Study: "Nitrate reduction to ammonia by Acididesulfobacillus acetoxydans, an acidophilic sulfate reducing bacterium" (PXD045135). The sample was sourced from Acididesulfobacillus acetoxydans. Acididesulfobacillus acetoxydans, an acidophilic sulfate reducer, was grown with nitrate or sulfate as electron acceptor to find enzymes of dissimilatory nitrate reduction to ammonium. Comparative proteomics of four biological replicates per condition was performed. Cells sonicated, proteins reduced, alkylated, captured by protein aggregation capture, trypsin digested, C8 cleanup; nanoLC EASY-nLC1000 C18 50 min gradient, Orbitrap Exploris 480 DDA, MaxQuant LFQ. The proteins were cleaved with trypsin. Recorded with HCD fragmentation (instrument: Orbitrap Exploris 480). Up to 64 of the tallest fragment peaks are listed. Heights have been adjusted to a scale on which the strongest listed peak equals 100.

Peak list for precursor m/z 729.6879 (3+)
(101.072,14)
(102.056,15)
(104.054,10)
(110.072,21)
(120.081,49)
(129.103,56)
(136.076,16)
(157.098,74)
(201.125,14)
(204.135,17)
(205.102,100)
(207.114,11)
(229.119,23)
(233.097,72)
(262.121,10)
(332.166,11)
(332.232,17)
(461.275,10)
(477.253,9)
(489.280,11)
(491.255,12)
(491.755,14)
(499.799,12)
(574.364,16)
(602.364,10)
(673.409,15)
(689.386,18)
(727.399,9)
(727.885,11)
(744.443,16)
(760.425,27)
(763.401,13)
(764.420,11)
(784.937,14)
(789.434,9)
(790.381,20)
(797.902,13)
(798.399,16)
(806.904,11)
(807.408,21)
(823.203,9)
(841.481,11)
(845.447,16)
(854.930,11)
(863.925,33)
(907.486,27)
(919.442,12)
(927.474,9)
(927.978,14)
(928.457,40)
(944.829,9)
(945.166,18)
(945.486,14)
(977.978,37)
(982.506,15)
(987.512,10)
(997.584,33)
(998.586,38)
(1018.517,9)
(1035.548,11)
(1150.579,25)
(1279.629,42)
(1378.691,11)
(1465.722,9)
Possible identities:
1. TMVEFNSVEDQFADLEKGK	99%
Mods: none; Elemental formula: C95H147N23O34S; Intensity explained: 55%; Backbone bonds with an ion: 16 of 18; From protein: PspA/IM30 family (DEACI_2451, A0A8S0WGD1); Observed mass: 2186.042 Da; Order taken from the database: T1-M2, G18-K19
Fragment ions: y2 204.14, y3 332.23, y4 461.28, y5 574.36, y6 689.39, y7 760.43, y8 907.49, y9 1035.55, y10 1150.58, y11 1279.63, y12 1378.69, y13 1465.72, y14++ 790.38, y15++ 863.93, y17++ 977.98, b2 233.10, b3 332.17, y1-H2O 129.10, y9-NH3 1018.52, y16-H2O++ 919.44, a2 205.10, internal VE-CO 201.13, internal VE 229.12, internal FN 262.12, Imm-Q 101.07, Imm-E 102.06, Imm-M 104.05, Imm-F 120.08